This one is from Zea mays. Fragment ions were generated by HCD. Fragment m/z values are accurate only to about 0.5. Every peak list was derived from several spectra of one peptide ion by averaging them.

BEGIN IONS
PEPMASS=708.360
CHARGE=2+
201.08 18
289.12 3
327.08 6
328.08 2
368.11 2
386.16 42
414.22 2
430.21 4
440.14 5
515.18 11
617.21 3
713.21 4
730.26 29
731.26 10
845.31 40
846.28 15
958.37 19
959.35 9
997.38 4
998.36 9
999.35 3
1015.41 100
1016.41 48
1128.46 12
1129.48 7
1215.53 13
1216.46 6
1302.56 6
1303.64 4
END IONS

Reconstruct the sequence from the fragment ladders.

Precursor (2+) at m/z 708.360: neutral mass 1414.705 Da.

In the y series, reading runs from the C-terminus and begins at water plus a proton (19.018):
y2 289.12: +270.10 = possibly N + R
y3 386.16: +97.04 = P
y4 515.18: +129.02 = E
y6 730.26: +215.08 = possibly K/Q + S, or N + T
y7 845.31: +115.05 = D
y8 958.37: +113.06 = L/I
y9 1015.41: +57.04 = G
y10 1128.46: +113.05 = L/I
y11 1215.53: +87.07 = S
y12 1302.56: +87.03 = S
Whole peptide (MH+) minus the last y ion: 113.15 = L/I

Sequence with mass gaps: LSSLGLD<215.08>EP<270.10>. I and L are not distinguished.

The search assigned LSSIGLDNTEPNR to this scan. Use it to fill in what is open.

NT accounts for the 215.08 gap (calc. 215.091).
NR accounts for the 270.10 gap (calc. 270.144).
Total: 1414.705 Da calculated, 1414.705 Da from the precursor.

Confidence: very high, 99%
Matched peaks: 201.08 = b2 | 289.12 = y2 | 368.11 = y3-H2O | 386.16 = y3 | 414.22 = y7-H2O++ | 430.21 = a5 | 440.14 = b5-H2O | 515.18 = y4 | 713.21 = y6-NH3 | 730.26 = y6 | 731.26 = y6 isotope | 845.31 = y7 | 846.28 = y7 isotope | 958.37 = y8 | 959.35 = y8 isotope | 997.38 = y9-H2O | 998.36 = y9-NH3 | 999.35 = y9-NH3 isotope | 1015.41 = y9 | 1016.41 = y9 isotope | 1128.46 = y10 | 1129.48 = y10 isotope | 1215.53 = y11 | 1216.46 = y11 isotope | 1302.56 = y12 | 1303.64 = y12 isotope